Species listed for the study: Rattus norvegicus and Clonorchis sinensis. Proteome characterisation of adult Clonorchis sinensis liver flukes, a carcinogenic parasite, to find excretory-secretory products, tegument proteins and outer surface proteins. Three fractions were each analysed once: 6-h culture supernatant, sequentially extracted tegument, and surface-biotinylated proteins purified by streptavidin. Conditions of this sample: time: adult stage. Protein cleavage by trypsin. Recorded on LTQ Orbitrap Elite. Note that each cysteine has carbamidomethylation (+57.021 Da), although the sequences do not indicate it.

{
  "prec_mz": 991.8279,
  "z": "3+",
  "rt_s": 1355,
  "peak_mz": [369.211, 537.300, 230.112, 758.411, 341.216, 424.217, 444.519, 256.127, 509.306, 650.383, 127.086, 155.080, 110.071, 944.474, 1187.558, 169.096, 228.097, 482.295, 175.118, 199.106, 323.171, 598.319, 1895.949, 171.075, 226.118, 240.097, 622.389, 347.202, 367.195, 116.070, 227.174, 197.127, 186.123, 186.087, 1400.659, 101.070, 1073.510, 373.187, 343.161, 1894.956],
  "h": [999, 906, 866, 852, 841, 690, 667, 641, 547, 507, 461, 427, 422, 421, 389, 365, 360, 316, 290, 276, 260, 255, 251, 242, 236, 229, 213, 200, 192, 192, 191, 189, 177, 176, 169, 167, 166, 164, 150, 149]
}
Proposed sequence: STGPPQFVQHPVGQINVNEGEPTNVTAR, probability 0.90
Calculated mass: 2972.4740 Da; Precursor mass error: -4.1 ppm; Intensity explained: 35%; Bonds covered: 9 of 27; Measured neutral mass: 2972.462 Da; Order not fixed by the main ion series: S1-P4, P5-H10, P11-I15, N16-V17, G20-E21, P22-V25, T26-A27
Fragment matches: 101.070 -> imm Q, 110.071 -> imm H, 171.075 -> b2-18, 175.118 -> y1, 228.097 -> b3-18, 256.127 -> TGP internal, 323.171 -> PPQ internal, 343.161 -> b4, 347.202 -> y3, 373.187 -> PQF internal, 758.411 -> y7, 944.474 -> y9, 1073.510 -> y10, 1187.558 -> y11, 1400.659 -> y13, 1894.956 -> y18, 1895.949 -> y18 13C